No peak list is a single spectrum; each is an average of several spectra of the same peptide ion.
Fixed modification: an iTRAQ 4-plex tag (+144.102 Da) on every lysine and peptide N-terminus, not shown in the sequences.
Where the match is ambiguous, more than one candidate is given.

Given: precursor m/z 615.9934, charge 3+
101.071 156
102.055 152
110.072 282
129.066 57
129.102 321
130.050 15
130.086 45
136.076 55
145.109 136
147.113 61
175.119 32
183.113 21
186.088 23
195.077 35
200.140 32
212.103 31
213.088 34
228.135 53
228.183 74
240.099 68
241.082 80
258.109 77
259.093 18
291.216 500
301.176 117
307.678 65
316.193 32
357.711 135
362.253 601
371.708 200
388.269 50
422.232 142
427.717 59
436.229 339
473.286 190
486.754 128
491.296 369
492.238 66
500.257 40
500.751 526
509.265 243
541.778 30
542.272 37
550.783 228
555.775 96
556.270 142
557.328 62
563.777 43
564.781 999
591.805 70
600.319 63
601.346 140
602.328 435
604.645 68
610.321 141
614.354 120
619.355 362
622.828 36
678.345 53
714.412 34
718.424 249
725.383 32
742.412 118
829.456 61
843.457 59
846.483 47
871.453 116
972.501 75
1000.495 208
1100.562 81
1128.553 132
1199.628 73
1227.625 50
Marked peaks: 291.216 [y1]; 362.253 [y2]; 491.296 [y3]; 619.355 [y4]; 718.424 [y5]; 846.483 [y6]; 557.328 [b3]; 614.354 [b4]; 307.678 [b4(2+)]; 742.412 [b5]; 371.708 [b5(2+)]; 871.453 [b6]; 436.229 [b6(2+)]; 1000.495 [b7]; 500.751 [b7(2+)]; 1128.553 [b8]; 564.781 [b8(2+)]; 1227.625 [b9]; 678.345 [b10(2+)]; 473.286 [y3-H2O]; 601.346 [y4-H2O]; 602.328 [y4-NH3]; 301.176 [y4-H2O(2+)]; 829.456 [y6-NH3]; 725.383 [b5-NH3]; 427.717 [b6-NH3(2+)]; 492.238 [b7-NH3(2+)]; 555.775 [b8-H2O(2+)]; 556.270 [b8-NH3(2+)]; 714.412 [a5]; 843.457 [a6]; 972.501 [a7]; 1100.562 [a8]; 1199.628 [a9]; 610.321 [parent-NH3(3+)]; 186.088 [QG internal]; 200.140 [QV-CO internal]; 228.135 [QV internal]; 240.099 [QE-H2O internal]; 241.082 [EE-H2O internal]; 258.109 [QE internal]; 259.093 [EE internal]; 101.071 [immonium Q]; 102.055 [immonium E]; 145.109 [intact tag]
Proposed sequence: RQQGQEEQVQEAK
Conf.: 99%
Matched intensity: 76%
Order not fixed by the main ion series: R1-Q3

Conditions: The sample was prepared from Plasmodium falciparum. How were the ions fragmented? By HCD.